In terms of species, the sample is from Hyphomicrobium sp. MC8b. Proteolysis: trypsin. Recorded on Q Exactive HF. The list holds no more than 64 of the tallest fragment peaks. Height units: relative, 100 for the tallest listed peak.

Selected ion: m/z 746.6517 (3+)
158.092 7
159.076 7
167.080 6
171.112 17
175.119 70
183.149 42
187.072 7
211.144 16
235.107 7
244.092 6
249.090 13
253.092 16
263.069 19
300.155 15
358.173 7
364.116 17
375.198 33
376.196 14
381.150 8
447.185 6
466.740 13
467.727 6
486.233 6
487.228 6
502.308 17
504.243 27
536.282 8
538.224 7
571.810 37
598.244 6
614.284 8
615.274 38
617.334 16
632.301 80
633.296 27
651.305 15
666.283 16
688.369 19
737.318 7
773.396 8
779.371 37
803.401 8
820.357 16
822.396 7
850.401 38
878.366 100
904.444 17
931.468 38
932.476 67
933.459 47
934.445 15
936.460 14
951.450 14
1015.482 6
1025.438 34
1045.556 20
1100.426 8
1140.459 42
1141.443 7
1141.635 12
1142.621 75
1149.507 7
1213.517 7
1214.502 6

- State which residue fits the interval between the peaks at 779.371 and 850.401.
  Here the gap is 71.030, a match for alanine (A) with its residue mass of 71.037.

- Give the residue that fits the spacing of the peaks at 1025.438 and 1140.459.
  The gap comes to 115.021. The residue that fits is aspartate (D), residue mass 115.027.

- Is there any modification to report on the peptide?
  Yes, this peptide has oxidation on M11.

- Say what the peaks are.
  y_1-NH3: 158.09
int GE-CO: 159.08
b_2: 171.11
y_1: 175.12
int GE: 187.07
int DQ: 244.09
int TM(ox): 249.09
int HD: 253.09
int M(ox)D: 263.07
b_3: 300.16
y_3-NH3: 358.17
int TM(ox)D: 364.12
y_3: 375.20
int HDGA: 381.15
y_4-H2O: 486.23
y_4: 504.24
b_5: 536.28
y_5-H2O: 614.28
y_5-NH3: 615.27
y_5: 632.30
b_6-H2O: 633.30
b_6: 651.31
b_8: 779.37
b_9: 850.40
y_7: 878.37
b_10: 951.45
y_8: 1025.44
y_9: 1140.46
b_12-CH4SO: 1149.51
b_12: 1213.52

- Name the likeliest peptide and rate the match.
  IGEVHDGAATM(ox)DFMDQEAER
Reliability: high

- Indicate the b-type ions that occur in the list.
  b2, b3, b5, b6, b8, b9, b10 and b12.

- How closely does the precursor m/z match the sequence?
  The computed m/z is 746.6528; the error is therefore -1.4 ppm.